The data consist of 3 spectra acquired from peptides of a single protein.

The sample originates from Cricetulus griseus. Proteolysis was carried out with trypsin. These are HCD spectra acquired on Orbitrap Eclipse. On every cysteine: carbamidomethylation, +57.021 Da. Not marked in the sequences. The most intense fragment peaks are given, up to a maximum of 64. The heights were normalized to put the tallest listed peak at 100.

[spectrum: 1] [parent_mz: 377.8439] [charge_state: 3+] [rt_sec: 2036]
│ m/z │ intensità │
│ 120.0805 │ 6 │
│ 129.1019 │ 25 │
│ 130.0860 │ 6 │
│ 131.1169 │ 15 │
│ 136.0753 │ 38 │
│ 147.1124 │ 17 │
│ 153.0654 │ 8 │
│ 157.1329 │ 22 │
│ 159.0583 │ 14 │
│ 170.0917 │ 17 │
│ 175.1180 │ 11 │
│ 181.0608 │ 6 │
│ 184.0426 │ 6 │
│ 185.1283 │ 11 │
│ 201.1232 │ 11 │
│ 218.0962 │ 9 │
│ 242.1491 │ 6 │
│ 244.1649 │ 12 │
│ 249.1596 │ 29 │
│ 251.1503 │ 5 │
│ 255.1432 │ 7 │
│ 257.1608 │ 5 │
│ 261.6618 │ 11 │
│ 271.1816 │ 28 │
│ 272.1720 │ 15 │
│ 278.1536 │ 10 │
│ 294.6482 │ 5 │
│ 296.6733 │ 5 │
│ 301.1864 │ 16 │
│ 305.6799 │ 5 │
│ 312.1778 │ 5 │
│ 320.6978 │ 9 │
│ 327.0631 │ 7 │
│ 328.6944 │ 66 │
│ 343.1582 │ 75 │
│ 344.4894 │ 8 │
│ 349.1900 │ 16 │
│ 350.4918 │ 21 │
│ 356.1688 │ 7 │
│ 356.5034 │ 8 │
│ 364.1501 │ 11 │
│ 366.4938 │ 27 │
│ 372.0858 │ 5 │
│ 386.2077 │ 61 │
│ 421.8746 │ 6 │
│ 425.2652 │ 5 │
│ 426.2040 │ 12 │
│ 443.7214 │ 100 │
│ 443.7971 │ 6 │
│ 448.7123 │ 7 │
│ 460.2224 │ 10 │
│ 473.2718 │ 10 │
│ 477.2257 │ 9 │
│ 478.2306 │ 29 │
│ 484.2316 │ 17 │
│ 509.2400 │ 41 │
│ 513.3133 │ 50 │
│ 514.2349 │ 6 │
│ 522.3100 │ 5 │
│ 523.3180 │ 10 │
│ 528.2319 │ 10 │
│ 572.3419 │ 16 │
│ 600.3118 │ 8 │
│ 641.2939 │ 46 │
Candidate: NMDDDRIPR
Confidence in the match: near certain
Labelled peaks:
175.1180,y1+
272.1720,y2+
271.1816,y4++
328.6944,y5++
386.2077,y6++
443.7214,y7++
509.2400,y8++
255.1432,y2-NH3+
218.0962,a2+

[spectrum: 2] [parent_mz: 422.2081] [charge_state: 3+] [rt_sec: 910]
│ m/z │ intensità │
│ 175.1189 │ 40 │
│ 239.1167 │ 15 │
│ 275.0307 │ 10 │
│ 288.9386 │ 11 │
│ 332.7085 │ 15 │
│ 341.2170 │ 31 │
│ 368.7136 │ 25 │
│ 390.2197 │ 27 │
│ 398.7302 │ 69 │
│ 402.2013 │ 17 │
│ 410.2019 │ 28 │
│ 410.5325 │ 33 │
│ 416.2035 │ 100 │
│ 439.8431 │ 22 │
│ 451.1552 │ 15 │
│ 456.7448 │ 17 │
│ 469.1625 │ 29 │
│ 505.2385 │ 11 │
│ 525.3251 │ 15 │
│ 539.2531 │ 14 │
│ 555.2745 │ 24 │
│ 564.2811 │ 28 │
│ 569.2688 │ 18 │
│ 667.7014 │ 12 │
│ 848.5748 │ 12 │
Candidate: HTDDDRPPRR
Confidence in the match: near certain
Labelled peaks:
175.1189,y1+
525.3251,y4+
341.2170,y5++
398.7302,y6++
564.2811,y9++
239.1167,b2+
469.1625,b4+
390.2197,y6-NH3++
505.2385,y8-NH3++
555.2745,y9-H2O++
451.1552,b4-H2O+
416.2035,precursor-H2O+++

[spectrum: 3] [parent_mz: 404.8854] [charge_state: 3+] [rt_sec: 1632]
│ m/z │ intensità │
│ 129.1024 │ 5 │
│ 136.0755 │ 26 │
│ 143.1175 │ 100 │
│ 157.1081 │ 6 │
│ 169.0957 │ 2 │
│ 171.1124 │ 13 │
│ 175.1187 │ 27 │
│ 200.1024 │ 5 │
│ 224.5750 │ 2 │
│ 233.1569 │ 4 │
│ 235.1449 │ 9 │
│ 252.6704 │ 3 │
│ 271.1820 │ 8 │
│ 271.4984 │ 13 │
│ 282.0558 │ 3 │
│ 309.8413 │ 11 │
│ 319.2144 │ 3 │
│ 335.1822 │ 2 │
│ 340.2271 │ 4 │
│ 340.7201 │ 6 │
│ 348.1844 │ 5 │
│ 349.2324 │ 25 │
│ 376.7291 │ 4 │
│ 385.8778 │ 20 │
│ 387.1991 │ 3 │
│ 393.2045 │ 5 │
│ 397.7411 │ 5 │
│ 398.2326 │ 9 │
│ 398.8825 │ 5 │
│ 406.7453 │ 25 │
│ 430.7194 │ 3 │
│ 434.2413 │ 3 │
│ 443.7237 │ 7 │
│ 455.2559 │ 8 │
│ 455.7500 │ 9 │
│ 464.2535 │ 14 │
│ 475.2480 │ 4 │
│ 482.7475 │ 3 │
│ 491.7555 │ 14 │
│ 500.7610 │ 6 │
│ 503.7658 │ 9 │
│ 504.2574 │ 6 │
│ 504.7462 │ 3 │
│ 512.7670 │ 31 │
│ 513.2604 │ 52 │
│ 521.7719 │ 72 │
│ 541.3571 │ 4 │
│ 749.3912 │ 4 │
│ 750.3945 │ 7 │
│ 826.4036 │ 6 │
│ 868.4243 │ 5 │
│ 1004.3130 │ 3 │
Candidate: GLDDDRPLRR
Confidence in the match: near certain
Labelled peaks:
175.1187,y1+
541.3571,y4+
271.1820,y4++
349.2324,y5++
406.7453,y6++
309.8413,y7+++
521.7719,y8++
348.1844,y8+++
385.8778,y9+++
171.1124,b2+
157.1081,y1-H2O+
340.7201,y5-NH3++
397.7411,y6-H2O++
398.2326,y6-NH3++
455.2559,y7-H2O++
455.7500,y7-NH3++
512.7670,y8-H2O++
513.2604,y8-NH3++
143.1175,a2+
398.8825,precursor-H2O+++

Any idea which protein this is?
Eukaryotic translation initiation factor 3 subunit A (EIF3A, A0A061IEX0).

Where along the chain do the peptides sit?
HTDDDRPPRR (1036-1045), GLDDDRPLRR (1046-1055), NMDDDRIPR (1157-1165).

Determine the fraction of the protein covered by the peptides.
They cover 29 of 1386 residues (2%).